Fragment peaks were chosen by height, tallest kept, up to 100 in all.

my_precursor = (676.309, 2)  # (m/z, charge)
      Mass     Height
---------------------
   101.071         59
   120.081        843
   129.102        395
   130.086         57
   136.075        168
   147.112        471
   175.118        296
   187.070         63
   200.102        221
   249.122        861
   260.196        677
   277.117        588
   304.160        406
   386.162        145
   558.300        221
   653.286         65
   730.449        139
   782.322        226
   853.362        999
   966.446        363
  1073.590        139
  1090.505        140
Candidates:
1. ADAQIAEAYDER | near certain
Modifications: none; Bonds covered: 7 of 11; Protein: Phosphoenolpyruvate carboxylase (ppc, Q88MR4); Residues: 769-780
Identified fragments:
175.118  y1
304.160  y2
653.286  y5
782.322  y6
853.362  y7
966.446  y8
187.070  b2
386.162  b4
101.071  imm(Q)
136.075  imm(Y)

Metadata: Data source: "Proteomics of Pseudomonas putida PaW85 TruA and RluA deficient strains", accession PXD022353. Organism: Pseudomonas putida KT2440. Sample conditions: strain: PaW85 (KT2440 isogenic); material: whole cells; genotype: rluA deletion; medium: M9 glucose + casamino acids; time: mid-log phase. Digestion protease: trypsin. The spectra were recorded on LTQ Orbitrap XL.